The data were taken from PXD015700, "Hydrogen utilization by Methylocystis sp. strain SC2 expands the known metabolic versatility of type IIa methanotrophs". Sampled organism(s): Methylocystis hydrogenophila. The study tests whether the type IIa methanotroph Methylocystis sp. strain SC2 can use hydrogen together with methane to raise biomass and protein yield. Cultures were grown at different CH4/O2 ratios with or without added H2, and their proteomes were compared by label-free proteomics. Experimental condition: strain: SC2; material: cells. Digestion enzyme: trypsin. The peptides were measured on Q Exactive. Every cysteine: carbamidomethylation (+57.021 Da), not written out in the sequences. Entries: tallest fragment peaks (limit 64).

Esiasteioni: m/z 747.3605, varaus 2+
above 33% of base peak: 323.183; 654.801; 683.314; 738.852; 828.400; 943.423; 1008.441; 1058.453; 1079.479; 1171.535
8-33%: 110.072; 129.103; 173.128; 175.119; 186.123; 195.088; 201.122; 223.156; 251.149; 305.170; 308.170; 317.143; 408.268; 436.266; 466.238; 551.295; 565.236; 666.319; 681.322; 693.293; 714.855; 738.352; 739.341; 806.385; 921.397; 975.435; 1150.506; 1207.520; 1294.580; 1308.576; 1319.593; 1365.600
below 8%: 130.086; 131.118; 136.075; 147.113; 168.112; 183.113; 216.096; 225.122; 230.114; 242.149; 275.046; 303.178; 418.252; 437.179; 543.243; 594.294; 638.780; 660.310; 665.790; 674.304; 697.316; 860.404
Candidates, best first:
- KGHIDDFSQYQR	confident
PTMs: none
Calculated monoisotopic mass: 1492.7059 Da
Precursor mass error: +0.4 ppm
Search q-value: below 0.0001
Stretches of unproven order: none
Matched peaks: y_8 (1058.453), y_10 2+ (654.801), y_9 (1171.535), y_11 2+ (683.314), y_7 (943.423), p-NH3 2+ (738.852), b_3 (323.183), y_6 (828.400), internal GH (195.088), p-H2O 2+ (738.352), immonium H (110.072), y_1 (175.119), b_6 (666.319), b_4 (436.266), internal HI-CO (223.156), b_5 (551.295), internal HI (251.149), a_4 (408.268), y_5 (681.322), y_11 (1365.600), b_3-H2O (305.170), internal GHI (308.170), y_10 (1308.576), b_2 (186.123), b_11 (1319.593), y_3 (466.238), y_4 (594.294), internal SQ (216.096), b_4-H2O (418.252), b_11 2+ (660.310), y_11-H2O 2+ (674.304), y_2 (303.178), b_2-H2O (168.112), immonium Y (136.075)